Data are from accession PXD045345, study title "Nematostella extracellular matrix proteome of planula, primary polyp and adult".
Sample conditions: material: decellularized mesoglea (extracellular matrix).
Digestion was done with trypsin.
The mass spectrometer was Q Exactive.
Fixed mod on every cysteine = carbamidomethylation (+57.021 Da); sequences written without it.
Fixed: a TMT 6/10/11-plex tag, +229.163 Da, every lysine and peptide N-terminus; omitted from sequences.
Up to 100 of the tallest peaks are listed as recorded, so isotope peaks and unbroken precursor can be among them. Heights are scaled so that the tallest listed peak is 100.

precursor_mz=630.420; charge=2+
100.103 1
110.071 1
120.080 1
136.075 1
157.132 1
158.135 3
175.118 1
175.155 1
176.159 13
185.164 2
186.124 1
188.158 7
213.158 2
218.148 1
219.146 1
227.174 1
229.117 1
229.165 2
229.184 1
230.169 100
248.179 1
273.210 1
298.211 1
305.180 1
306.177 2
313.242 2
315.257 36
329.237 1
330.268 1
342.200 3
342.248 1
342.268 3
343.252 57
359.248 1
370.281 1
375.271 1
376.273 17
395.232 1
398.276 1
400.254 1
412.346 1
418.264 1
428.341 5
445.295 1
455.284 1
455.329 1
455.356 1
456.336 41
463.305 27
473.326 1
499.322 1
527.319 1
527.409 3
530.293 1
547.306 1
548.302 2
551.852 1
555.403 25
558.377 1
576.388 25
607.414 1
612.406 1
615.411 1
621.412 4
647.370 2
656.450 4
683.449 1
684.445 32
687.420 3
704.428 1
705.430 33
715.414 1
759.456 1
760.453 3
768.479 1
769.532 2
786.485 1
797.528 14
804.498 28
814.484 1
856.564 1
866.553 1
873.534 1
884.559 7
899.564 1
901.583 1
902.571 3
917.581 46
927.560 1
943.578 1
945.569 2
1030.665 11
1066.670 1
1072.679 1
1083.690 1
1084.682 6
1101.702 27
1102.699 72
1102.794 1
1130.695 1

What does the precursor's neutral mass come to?
In daltons, 1258.825, from (m/z − 1.00728) × 2.

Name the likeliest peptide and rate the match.
ILVELSK
Assignment confidence: probable, 95%

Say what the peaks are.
[(376.273, "y(1)"), (463.305, "y(2)"), (576.388, "y(3)"), (705.430, "y(4)"), (804.498, "y(5)"), (917.581, "y(6)"), (343.252, "b(1)"), (456.336, "b(2)"), (555.403, "b(3)"), (684.445, "b(4)"), (797.528, "b(5)"), (884.559, "b(6)"), (359.248, "y(1)-NH3"), (445.295, "y(2)-H2O"), (558.377, "y(3)-H2O"), (687.420, "y(4)-H2O"), (786.485, "y(5)-H2O"), (899.564, "y(6)-H2O"), (866.553, "b(6)-H2O"), (315.257, "a(1)"), (428.341, "a(2)"), (527.409, "a(3)"), (656.450, "a(4)"), (769.532, "a(5)"), (856.564, "a(6)"), (621.412, "parent-H2O^2+"), (185.164, "int LV-CO"), (213.158, "int LV"), (229.117, "int VE"), (342.200, "int LVE"), (455.284, "int LVEL"), (230.169, "tag ion")]